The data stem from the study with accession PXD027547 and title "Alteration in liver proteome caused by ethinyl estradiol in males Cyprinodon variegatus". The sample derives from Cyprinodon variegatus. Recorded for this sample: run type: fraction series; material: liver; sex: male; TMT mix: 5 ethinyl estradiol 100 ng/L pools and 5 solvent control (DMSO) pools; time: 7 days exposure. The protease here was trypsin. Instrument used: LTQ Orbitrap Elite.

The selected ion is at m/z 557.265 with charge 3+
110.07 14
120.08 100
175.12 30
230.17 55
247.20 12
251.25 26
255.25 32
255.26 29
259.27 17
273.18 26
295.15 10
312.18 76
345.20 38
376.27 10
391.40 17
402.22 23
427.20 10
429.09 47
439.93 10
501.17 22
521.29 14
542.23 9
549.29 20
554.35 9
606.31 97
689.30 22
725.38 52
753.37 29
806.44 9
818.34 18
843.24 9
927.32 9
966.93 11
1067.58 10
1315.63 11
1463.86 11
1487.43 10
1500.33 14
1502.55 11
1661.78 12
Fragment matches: 175.12 = y1 +R, 312.18 = y2 +H, 427.20 = y3 +D, 542.23 = y4 +D, 689.30 = y5 +F, 818.34 = y6 +E, 345.20 = b1 +(+229.16)-N(+0.98), 402.22 = b2 +G, 549.29 = b3 +F, 606.31 = b4 +G, 753.37 = b5 +F, 295.15 = y2-NH3, 521.29 = a3, 725.38 = a5, 110.07 = imm. H, 120.08 = imm. F, 230.17 = whole tag
Likeliest peptide: (+229.16)-N(+0.98)GFGFVEFDDHR (99%)
PTMs: a TMT 6/10/11-plex tag on the N-terminus and deamidation on N1
Elemental formula: C73[13C]4H105N18[15N]O23
Monoisotopic mass: 1668.7735 Da
Intensity explained: 62%
Bonds covered: 11 of 11